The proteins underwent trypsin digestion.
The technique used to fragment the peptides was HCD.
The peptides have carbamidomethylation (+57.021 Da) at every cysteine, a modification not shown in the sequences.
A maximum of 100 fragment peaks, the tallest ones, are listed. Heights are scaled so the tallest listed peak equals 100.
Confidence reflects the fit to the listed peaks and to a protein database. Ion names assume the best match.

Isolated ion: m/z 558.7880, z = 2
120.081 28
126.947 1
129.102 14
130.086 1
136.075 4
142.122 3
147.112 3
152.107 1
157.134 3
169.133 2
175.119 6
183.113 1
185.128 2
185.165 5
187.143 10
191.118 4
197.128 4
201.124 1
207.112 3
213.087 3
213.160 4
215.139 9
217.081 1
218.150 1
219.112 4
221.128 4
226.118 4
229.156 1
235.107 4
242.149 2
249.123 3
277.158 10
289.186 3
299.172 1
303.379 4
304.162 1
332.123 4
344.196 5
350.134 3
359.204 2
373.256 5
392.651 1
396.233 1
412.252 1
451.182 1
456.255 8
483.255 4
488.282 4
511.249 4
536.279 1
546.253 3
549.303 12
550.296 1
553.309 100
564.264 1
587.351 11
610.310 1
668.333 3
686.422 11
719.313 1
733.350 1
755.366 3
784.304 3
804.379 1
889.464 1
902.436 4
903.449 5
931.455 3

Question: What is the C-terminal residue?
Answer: R (arginine).

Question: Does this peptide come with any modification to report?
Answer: No, nothing to report.

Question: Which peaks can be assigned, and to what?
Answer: 175.119 -> y1; 359.204 -> y3; 456.255 -> y4; 553.309 -> y5; 277.158 -> y5(2+); 668.333 -> y6; 755.366 -> y7; 902.436 -> y8; 215.139 -> b2; 564.264 -> b5; 536.279 -> y5-NH3; 197.128 -> b2-H2O; 344.196 -> b3-H2O; 546.253 -> b5-H2O; 187.143 -> a2; 207.112 -> int(FS-CO); 213.087 -> int(DP); 221.128 -> int(TF-CO); 235.107 -> int(FS); 249.123 -> int(TF); 332.123 -> int(FSD-H2O); 350.134 -> int(FSD); 451.182 -> int(TFSD); 120.081 -> immonium F

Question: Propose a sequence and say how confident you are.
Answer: LTFSDPPPSR, probability 0.99

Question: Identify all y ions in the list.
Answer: y1, y3, y4, y5, y6, y7 and y8.